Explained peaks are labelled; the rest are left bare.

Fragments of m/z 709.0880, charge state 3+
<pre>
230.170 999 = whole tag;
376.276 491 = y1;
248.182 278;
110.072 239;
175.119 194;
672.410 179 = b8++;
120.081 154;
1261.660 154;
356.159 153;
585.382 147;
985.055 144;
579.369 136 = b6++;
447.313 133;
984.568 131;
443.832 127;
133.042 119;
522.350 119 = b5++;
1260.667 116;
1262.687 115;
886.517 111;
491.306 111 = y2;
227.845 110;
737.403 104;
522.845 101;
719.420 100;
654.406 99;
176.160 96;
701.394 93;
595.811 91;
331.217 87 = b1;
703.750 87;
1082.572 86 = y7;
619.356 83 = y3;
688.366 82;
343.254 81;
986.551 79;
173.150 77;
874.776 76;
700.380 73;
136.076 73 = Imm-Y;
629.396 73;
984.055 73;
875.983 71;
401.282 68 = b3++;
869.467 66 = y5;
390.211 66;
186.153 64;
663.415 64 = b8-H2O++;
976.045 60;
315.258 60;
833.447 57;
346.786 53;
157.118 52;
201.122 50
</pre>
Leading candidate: [+229.1629]-TLK[+229.1629]IENVSYQDK[+229.1629] [99%]
Mods: a TMT 6/10/11-plex tag on the N-terminus, a TMT 6/10/11-plex tag on K3 and a TMT 6/10/11-plex tag on K12 | Formula: C87[13C]12H164N19[15N]3O28 | Theoretical neutral mass: 2124.2399 Da | Explained intensity: 37% | Backbone bonds with an ion: 9 of 11 | Source protein: Neural cell adhesion molecule L1-like protein (CHL1, O00533) | Residues: 294-305 | Protein's organism: Homo sapiens | Order not shown by the fragments: L2-K3, I4-E5

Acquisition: Organism: Homo sapiens. The digest was prepared with trypsin. Instrument used: Orbitrap Exploris 480. Fragmentation used: HCD.